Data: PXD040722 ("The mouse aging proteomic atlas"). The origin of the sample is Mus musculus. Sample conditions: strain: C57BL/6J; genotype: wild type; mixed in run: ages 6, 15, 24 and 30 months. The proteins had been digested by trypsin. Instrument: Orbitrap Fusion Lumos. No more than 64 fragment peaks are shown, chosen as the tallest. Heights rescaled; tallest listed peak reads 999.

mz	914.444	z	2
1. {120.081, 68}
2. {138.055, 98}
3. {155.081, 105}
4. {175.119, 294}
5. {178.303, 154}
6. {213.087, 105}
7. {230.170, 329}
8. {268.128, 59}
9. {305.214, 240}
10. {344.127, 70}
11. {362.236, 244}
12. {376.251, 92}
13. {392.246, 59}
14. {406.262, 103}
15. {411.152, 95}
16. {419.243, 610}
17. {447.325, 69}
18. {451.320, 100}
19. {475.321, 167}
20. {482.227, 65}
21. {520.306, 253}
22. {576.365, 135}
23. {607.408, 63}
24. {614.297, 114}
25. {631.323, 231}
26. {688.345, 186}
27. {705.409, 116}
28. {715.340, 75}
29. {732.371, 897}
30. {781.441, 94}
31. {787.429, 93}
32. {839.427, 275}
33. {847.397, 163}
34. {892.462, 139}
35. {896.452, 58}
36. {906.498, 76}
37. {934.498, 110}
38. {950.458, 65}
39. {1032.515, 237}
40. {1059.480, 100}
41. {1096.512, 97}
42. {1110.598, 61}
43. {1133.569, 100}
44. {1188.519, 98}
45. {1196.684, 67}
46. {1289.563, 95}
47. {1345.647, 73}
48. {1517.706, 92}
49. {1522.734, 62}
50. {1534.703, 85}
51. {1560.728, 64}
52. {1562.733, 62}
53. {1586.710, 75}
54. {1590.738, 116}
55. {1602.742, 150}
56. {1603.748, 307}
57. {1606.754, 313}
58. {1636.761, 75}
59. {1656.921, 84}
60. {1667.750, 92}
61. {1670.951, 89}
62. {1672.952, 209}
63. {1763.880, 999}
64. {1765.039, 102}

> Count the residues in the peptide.
Number of residues: 13.

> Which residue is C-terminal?
Arginine, i.e. R.

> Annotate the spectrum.
m/z 175.119: y1
m/z 419.243: y3
m/z 631.323: y5
m/z 732.371: y6
m/z 847.397: y7
m/z 362.236: b1
m/z 475.321: b2
m/z 576.365: b3
m/z 705.409: b4
m/z 1096.512: b7
m/z 614.297: y5-NH3
m/z 715.340: y6-NH3
m/z 1059.480: y9-CH4SO
m/z 1188.519: y10-CH4SO
m/z 1289.563: y11-CH4SO
m/z 1032.515: b7-CH4SO
m/z 1133.569: b8-CH4SO
m/z 1345.647: b10-CH4SO
m/z 447.325: a2
m/z 344.127: int PDM
m/z 305.214: cleaved tag

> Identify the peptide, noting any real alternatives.
[TMTpro]-GLTEM[Oxidation]EDTPDMLR (very strong)

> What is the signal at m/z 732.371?
The signal at m/z 732.371 is annotated y6: the last 6 residues (TPDMLR), charge 1+.

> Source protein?
Nebulin (Neb, A0A571BF58), residues 6745 to 6757; the same sequence is also encoded elsewhere (other genes: 1).

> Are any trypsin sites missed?
No missed cleavages.

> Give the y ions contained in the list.
y1, y3, y5, y6 and y7.